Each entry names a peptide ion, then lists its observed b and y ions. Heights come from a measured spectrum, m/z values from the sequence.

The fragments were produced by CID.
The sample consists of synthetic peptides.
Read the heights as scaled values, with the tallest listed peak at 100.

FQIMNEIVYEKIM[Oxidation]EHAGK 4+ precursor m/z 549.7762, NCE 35
<pre>
ion 181.096: 1 [y5 3+]
ion 204.134: 1 [y2]
ion 230.108: 1 [y6 3+]
ion 271.140: 1 [y5 2+]
ion 275.171: 1 [y3]
ion 276.134: 10 [b2]
ion 310.501: 1 [y8 3+]
ion 353.515: 1 [y9 3+]
ion 389.218: 3 [b3]
ion 401.200: 1 [y7 2+]
ion 407.869: 7 [y10 3+]
ion 412.230: 1 [y4]
ion 440.892: 21 [y11 3+]
ion 465.247: 2 [y8 2+]
ion 478.587: 6 [y12 3+]
ion 520.259: 4 [b4]
ion 521.601: 3 [y13 3+]
ion 529.769: 8 [y9 2+]
ion 541.273: 9 [y5]
ion 603.295: 11 [y15 3+]
ion 611.300: 33 [y10 2+]
ion 634.302: 2 [b5]
ion 640.990: 13 [y16 3+]
ion 641.311: 44 [b15 3+]
ion 660.834: 100 [y11 2+]
ion 683.676: 1 [y17 3+]
ion 683.997: 1 [b17 3+]
ion 688.308: 1 [y6]
ion 698.352: 1 [b11 2+]
ion 717.376: 11 [y12 2+]
ion 763.344: 28 [b6]
ion 781.898: 2 [y13 2+]
ion 801.392: 1 [y7]
ion 828.412: 1 [b13 2+]
ion 838.919: 9 [y14 2+]
ion 876.428: 8 [b7]
ion 892.934: 1 [b14 2+]
ion 904.440: 1 [y15 2+]
ion 929.487: 1 [y8]
ion 961.463: 1 [b15 2+]
ion 975.497: 1 [b8]
ion 1058.530: 1 [y9]
ion 1138.560: 1 [b9]
</pre>

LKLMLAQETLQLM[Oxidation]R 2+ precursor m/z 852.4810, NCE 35
<pre>
ion 242.186: 3 [b2]
ion 322.154: 12 [y2]
ion 355.270: 15 [b3]
ion 435.238: 29 [y3]
ion 464.270: 5 [b8 2+]
ion 486.311: 24 [b4]
ion 514.794: 28 [b9 2+]
ion 553.287: 4 [y9 2+]
ion 563.297: 46 [y4]
ion 571.336: 17 [b10 2+]
ion 599.395: 32 [b5]
ion 609.829: 2 [y10 2+]
ion 635.365: 18 [b11 2+]
ion 670.432: 61 [b6]
ion 675.349: 5 [y11 2+]
ion 676.381: 38 [y5]
ion 731.891: 16 [y12 2+]
ion 765.425: 9 [b13 2+]
ion 777.429: 66 [y6]
ion 795.939: 79 [y13 2+]
ion 798.491: 73 [b7]
ion 906.471: 58 [y7]
ion 927.533: 35 [b8]
ion 1028.581: 21 [b9]
ion 1034.530: 85 [y8]
ion 1105.567: 100 [y9]
ion 1141.665: 42 [b10]
ion 1218.651: 44 [y10]
ion 1269.724: 31 [b11]
ion 1349.692: 32 [y11]
ion 1382.808: 33 [b12]
ion 1462.776: 32 [y12]
ion 1529.843: 16 [b13]
</pre>

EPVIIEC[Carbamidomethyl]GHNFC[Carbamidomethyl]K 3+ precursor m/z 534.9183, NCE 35
<pre>
ion 227.103: 1 [b2]
ion 307.143: 1 [y2]
ion 326.171: 1 [b3]
ion 353.160: 1 [y5 2+]
ion 381.671: 1 [y6 2+]
ion 439.255: 1 [b4]
ion 454.212: 1 [y3]
ion 461.687: 5 [y7 2+]
ion 518.250: 1 [b9 2+]
ion 526.208: 60 [y8 2+]
ion 568.255: 1 [y4]
ion 575.271: 1 [b10 2+]
ion 582.750: 100 [y9 2+]
ion 639.292: 27 [y10 2+]
ion 681.382: 1 [b6]
ion 688.826: 6 [y11 2+]
ion 705.314: 1 [y5]
ion 737.352: 3 [y12 2+]
ion 762.335: 8 [y6]
ion 922.366: 1 [y7]
ion 1051.408: 1 [y8]
</pre>

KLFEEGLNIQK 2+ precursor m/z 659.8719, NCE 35
<pre>
ion 242.186: 5 [b2]
ion 275.171: 7 [y2]
ion 308.195: 1 [y5 2+]
ion 324.174: 1 [b5 2+]
ion 336.706: 1 [y6 2+]
ion 352.684: 1 [b6 2+]
ion 388.255: 6 [y3]
ion 389.255: 7 [b3]
ion 401.227: 1 [y7 2+]
ion 409.226: 1 [b7 2+]
ion 465.748: 1 [y8 2+]
ion 466.248: 2 [b8 2+]
ion 502.298: 16 [y4]
ion 518.297: 9 [b4]
ion 522.790: 6 [b9 2+]
ion 539.282: 1 [y9 2+]
ion 586.819: 1 [b10 2+]
ion 595.824: 1 [y10 2+]
ion 615.382: 6 [y5]
ion 647.340: 6 [b5]
ion 672.404: 41 [y6]
ion 704.361: 5 [b6]
ion 801.446: 46 [y7]
ion 817.445: 18 [b7]
ion 930.489: 36 [y8]
ion 931.488: 41 [b8]
ion 1044.572: 37 [b9]
ion 1077.557: 100 [y9]
ion 1172.631: 27 [b10]
ion 1190.642: 60 [y10]
</pre>

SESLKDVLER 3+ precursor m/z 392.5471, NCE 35
<pre>
ion 152.584: 1 [y2 2+]
ion 175.119: 3 [y1]
ion 209.126: 2 [y3 2+]
ion 217.082: 13 [b2]
ion 258.661: 1 [y4 2+]
ion 273.150: 1 [b5 2+]
ion 304.114: 7 [b3]
ion 304.162: 7 [y2]
ion 316.174: 2 [y5 2+]
ion 330.664: 2 [b6 2+]
ion 417.198: 11 [b4]
ion 417.246: 11 [y3]
ion 436.740: 5 [b8 2+]
ion 436.764: 5 [y7 2+]
ion 480.280: 100 [y8 2+]
ion 501.261: 2 [b9 2+]
ion 516.314: 2 [y4]
ion 544.801: 3 [y9 2+]
ion 545.293: 3 [b5]
ion 631.341: 2 [y5]
ion 660.320: 1 [b6]
ion 759.388: 2 [b7]
ion 759.436: 2 [y6]
ion 872.520: 1 [y7]
</pre>

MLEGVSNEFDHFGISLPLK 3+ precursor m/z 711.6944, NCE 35
<pre>
ion 245.132: 9 [b2]
ion 260.197: 1 [y2]
ion 279.186: 1 [y5 2+]
ion 335.729: 1 [y6 2+]
ion 357.250: 3 [y3]
ion 364.239: 1 [y7 2+]
ion 374.174: 7 [b3]
ion 431.196: 3 [b4]
ion 470.334: 3 [y4]
ion 506.303: 3 [y9 2+]
ion 530.264: 9 [b5]
ion 557.366: 4 [y5]
ion 563.816: 4 [y10 2+]
ion 617.296: 3 [b6]
ion 630.272: 10 [b11 2+]
ion 637.351: 9 [y11 2+]
ion 670.450: 2 [y6]
ion 701.872: 4 [y12 2+]
ion 703.806: 12 [b12 2+]
ion 727.471: 3 [y7]
ion 731.339: 1 [b7]
ion 732.317: 2 [b13 2+]
ion 758.893: 16 [y13 2+]
ion 788.859: 3 [b14 2+]
ion 832.375: 2 [b15 2+]
ion 851.944: 18 [y15 2+]
ion 860.382: 2 [b8]
ion 874.540: 4 [y8]
ion 880.454: 100 [y16 2+]
ion 937.443: 17 [b17 2+]
ion 993.985: 3 [b18 2+]
ion 1007.450: 1 [b9]
ion 1011.599: 2 [y9]
ion 1122.477: 1 [b10]
ion 1126.625: 1 [y10]
ion 1259.536: 1 [b11]
ion 1273.694: 1 [y11]
ion 1402.737: 1 [y12]
ion 1516.779: 1 [y13]
ion 1759.901: 1 [y16]
</pre>

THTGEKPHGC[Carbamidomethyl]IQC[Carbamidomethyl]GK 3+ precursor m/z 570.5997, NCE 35
<pre>
ion 170.584: 1 [b3 2+]
ion 204.134: 1 [y2]
ion 239.114: 19 [b2]
ion 303.157: 1 [y5 2+]
ion 340.162: 4 [b3]
ion 364.165: 1 [y3]
ion 376.190: 1 [b7 2+]
ion 383.173: 1 [y6 2+]
ion 397.183: 1 [b4]
ion 411.683: 1 [y7 2+]
ion 444.720: 2 [b8 2+]
ion 473.230: 2 [b9 2+]
ion 480.213: 2 [y8 2+]
ion 492.223: 2 [y4]
ion 526.226: 5 [b5]
ion 528.739: 2 [y9 2+]
ion 553.246: 10 [b10 2+]
ion 592.787: 6 [y10 2+]
ion 605.308: 1 [y5]
ion 609.788: 1 [b11 2+]
ion 654.321: 1 [b6]
ion 657.308: 1 [y11 2+]
ion 673.817: 1 [b12 2+]
ion 685.819: 40 [y12 2+]
ion 736.343: 100 [y13 2+]
ion 751.373: 1 [b7]
ion 753.832: 2 [b13 2+]
ion 765.338: 2 [y6]
ion 782.343: 2 [b14 2+]
ion 822.360: 5 [y7]
ion 888.432: 1 [b8]
ion 959.419: 1 [y8]
ion 1056.471: 3 [y9]
ion 1184.566: 1 [y10]
</pre>

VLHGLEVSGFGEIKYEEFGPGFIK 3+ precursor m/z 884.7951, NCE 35
<pre>
ion 260.197: 1 [y2]
ion 260.666: 1 [b5 2+]
ion 325.187: 1 [b6 2+]
ion 350.219: 27 [b3]
ion 374.721: 2 [b7 2+]
ion 383.218: 1 [y7 2+]
ion 407.240: 14 [b4]
ion 407.265: 14 [y3]
ion 464.287: 3 [y4]
ion 512.261: 3 [y9 2+]
ion 520.282: 21 [b10 2+]
ion 520.324: 21 [b5]
ion 561.340: 12 [y5]
ion 593.793: 7 [y10 2+]
ion 613.314: 6 [b12 2+]
ion 618.361: 29 [y6]
ion 649.367: 29 [b6]
ion 657.840: 27 [y11 2+]
ion 669.856: 5 [b13 2+]
ion 714.382: 39 [y12 2+]
ion 733.904: 6 [b14 2+]
ion 748.435: 23 [b7]
ion 765.429: 42 [y7]
ion 807.414: 15 [y14 2+]
ion 835.467: 23 [b8]
ion 892.489: 8 [b9]
ion 894.472: 16 [y8]
ion 944.478: 16 [b17 2+]
ion 952.975: 53 [y17 2+]
ion 1018.012: 11 [b18 2+]
ion 1023.515: 32 [y9]
ion 1039.557: 14 [b10]
ion 1067.031: 100 [y19 2+]
ion 1095.049: 1 [b20 2+]
ion 1096.579: 7 [b11]
ion 1186.578: 82 [y10]
ion 1197.094: 29 [b22 2+]
ion 1220.613: 83 [y22 2+]
ion 1225.621: 38 [b12]
ion 1253.636: 22 [b23 2+]
ion 1277.155: 1 [y23 2+]
ion 1314.673: 22 [y11]
ion 1338.705: 34 [b13]
ion 1427.757: 7 [y12]
ion 1466.800: 4 [b14]
ion 1556.800: 1 [y13]
ion 1613.821: 6 [y14]
ion 1629.864: 1 [b15]
ion 1758.906: 1 [b16]
ion 1760.889: 1 [y15]
ion 1817.911: 1 [y16]
ion 1904.943: 1 [y17]
</pre>

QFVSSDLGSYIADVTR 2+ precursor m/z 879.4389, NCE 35
<pre>
ion 276.134: 19 [b2]
ion 276.167: 19 [y2]
ion 375.203: 29 [b3]
ion 375.235: 29 [y3]
ion 462.235: 2 [b4]
ion 490.262: 9 [y4]
ion 491.254: 1 [y9 2+]
ion 549.267: 4 [b5]
ion 561.299: 21 [y5]
ion 605.309: 8 [y11 2+]
ion 664.294: 3 [b6]
ion 674.383: 36 [y6]
ion 692.341: 22 [y13 2+]
ion 741.875: 46 [y14 2+]
ion 815.410: 100 [y15 2+]
ion 834.399: 22 [b8]
ion 837.446: 24 [y7]
ion 921.431: 7 [b9]
ion 924.479: 23 [y8]
ion 981.500: 57 [y9]
ion 1094.584: 16 [y10]
ion 1197.579: 3 [b11]
ion 1209.611: 15 [y11]
ion 1268.616: 1 [b12]
ion 1296.643: 10 [y12]
ion 1383.643: 41 [b13]
ion 1383.675: 41 [y13]
ion 1482.711: 47 [b14]
ion 1482.743: 47 [y14]
ion 1583.759: 16 [b15]
</pre>